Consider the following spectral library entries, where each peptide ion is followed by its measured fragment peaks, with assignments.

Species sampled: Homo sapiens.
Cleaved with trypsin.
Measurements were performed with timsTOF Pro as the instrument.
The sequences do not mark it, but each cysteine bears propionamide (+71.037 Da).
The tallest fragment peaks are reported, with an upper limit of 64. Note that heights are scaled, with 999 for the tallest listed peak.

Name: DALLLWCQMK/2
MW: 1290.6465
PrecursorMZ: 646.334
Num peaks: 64
227.178 25
272.159 71 a3
278.153 26 y2
300.158 404 b3
303.112 49 int. CQ
333.139 22 int. WC-CO
361.133 33 int. WC
368.220 67
384.161 33
385.245 78 a4
388.200 75 y3-H2O
389.181 55 y3-NH3
406.213 86 y3
413.242 286 b4
425.205 31
440.220 38 y6++
474.218 42 int. LWC
489.191 56 int. WCQ
491.244 23
492.298 25
497.254 43
498.331 33 a5
526.324 61 b5
538.289 29
540.265 28
548.324 21
563.228 33 y4-NH3
568.259 21
573.300 70
580.260 471 y4
581.257 182
587.293 27
599.322 31
600.370 35
602.275 38 int. LWCQ
620.227 44
637.864 31
644.299 21
712.404 52 b6
715.358 49
724.365 100
733.314 67
745.415 31
749.305 65 y5-NH3
766.313 24
766.338 999 y5
768.336 203
837.451 34
862.391 29 y6-NH3
864.391 33
879.421 842 y6
901.484 73
935.453 33
982.454 29
992.505 430 y7
1014.546 24
1014.581 40
1048.540 42
1063.550 44
1063.577 21
1065.557 20
1105.587 77 y8
1107.608 25
1113.625 31
Conf.: confident

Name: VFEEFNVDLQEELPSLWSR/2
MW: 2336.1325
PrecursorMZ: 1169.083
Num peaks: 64
262.152 46 y2
376.191 20 b3
406.166 38
448.231 235 y3
450.241 18
477.237 23 a4
505.229 35 b4
506.243 34
532.188 25
561.310 46 y4
585.380 21
605.258 22
630.330 33 y5-H2O
648.344 61 y5
652.299 79 b5
674.306 20
679.355 20 y11++
727.390 18 y6-H2O
745.398 999 y6
749.312 48 b6-NH3
766.344 84 b6
769.403 20
800.381 18
820.382 23
837.411 28 a7
848.382 91 b7-NH3
858.483 173 y7
860.504 31
865.411 246 b7
917.477 18
959.442 18
980.437 96 b8
987.528 74 y8
1065.518 19 a9
1076.502 26 b9-NH3
1093.517 106 b9
1096.570 18
1111.532 21
1113.994 23
1116.572 46 y9
1147.504 20
1160.040 29
1160.564 108 prec-NH3++
1162.030 31
1162.548 32
1166.273 20
1170.969 18
1172.090 49
1173.251 18
1221.572 53 b10
1244.626 82 y10
1304.629 42
1315.295 20
1344.655 19
1344.978 19
1350.620 19 b11
1386.688 18
1472.722 73 y12
1472.766 41
1473.745 142
1481.664 35
1592.743 48 b13
1593.740 54 b13 isotope
1686.867 18
Conf.: confident

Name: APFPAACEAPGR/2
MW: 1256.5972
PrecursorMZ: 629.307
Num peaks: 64
245.130 28 int. PF
316.167 64 b3
326.172 30
329.197 41 y3
353.218 33
387.206 29 int. FPAA
394.205 26
400.234 174 y4
413.222 29 b4
414.179 27 int. PAAC
419.724 26
429.251 73
456.260 32
462.725 34 y9-H2O++
471.728 610 y9++
507.279 27
522.740 29
529.273 151 y5
530.269 41
536.257 26 y10-H2O++
545.263 244 y10++
553.352 114
556.298 31
556.754 31
562.271 27
579.794 26
580.315 27
580.820 33
593.264 34
593.786 47 y11++
594.292 78
597.848 26
601.522 27
607.754 43
614.261 36 int. PAACEA
618.284 27
620.342 54
620.843 69
621.297 31
621.827 43
643.379 136
654.284 28
661.335 26
668.383 32
703.322 302 y6
705.321 28
718.857 28
744.424 25
756.462 65
773.416 40
774.357 344 y7
786.350 29
845.392 366 y8
856.452 50
888.440 82
929.409 36 b9
942.444 999 y9
1001.511 54
1001.540 44
1002.523 84
1014.530 52
1031.559 26
1089.512 196 y10
1157.561 38
Conf.: confident